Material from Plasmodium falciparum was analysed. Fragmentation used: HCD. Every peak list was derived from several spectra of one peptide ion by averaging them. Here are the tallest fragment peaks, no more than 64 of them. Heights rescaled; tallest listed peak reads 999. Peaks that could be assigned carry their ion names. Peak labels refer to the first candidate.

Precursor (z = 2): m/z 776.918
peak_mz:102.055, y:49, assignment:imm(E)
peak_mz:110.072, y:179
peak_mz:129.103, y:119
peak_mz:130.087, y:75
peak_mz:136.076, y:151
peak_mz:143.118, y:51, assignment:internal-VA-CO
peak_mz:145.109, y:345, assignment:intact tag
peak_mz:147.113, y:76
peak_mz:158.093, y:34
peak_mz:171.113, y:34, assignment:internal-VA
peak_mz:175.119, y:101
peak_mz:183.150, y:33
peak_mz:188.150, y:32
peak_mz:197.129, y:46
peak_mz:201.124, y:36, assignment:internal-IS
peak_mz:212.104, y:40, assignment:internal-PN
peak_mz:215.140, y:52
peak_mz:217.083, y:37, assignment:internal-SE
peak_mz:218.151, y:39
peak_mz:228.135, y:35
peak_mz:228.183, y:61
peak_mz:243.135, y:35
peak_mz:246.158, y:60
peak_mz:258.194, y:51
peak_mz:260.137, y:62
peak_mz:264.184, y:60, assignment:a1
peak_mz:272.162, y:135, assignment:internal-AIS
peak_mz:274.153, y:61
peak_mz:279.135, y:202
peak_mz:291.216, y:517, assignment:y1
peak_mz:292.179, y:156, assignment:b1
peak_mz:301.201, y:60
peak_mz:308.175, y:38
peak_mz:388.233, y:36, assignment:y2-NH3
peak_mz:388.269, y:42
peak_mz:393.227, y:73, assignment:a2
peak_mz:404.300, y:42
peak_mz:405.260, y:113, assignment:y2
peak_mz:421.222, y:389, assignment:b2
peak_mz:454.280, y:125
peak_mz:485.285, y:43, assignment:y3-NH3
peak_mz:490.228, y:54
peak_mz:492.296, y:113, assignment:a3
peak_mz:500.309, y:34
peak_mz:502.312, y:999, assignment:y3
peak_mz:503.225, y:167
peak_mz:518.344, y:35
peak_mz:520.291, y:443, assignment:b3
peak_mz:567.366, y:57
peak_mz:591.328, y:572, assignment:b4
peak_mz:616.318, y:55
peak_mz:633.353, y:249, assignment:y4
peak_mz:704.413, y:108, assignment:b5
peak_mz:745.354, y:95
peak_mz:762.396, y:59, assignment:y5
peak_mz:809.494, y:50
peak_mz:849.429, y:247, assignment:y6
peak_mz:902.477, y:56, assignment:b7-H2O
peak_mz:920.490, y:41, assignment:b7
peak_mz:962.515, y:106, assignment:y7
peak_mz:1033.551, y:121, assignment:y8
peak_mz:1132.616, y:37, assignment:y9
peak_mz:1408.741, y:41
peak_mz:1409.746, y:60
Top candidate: (itraq4)-FEVAISEMPNK(itraq4)
Estimated confidence: 99%
Molecular formula: C64[13C]6H113N15[15N]2O20S
Monoisotopic mass: 1551.8211 Da
Explained intensity: 68%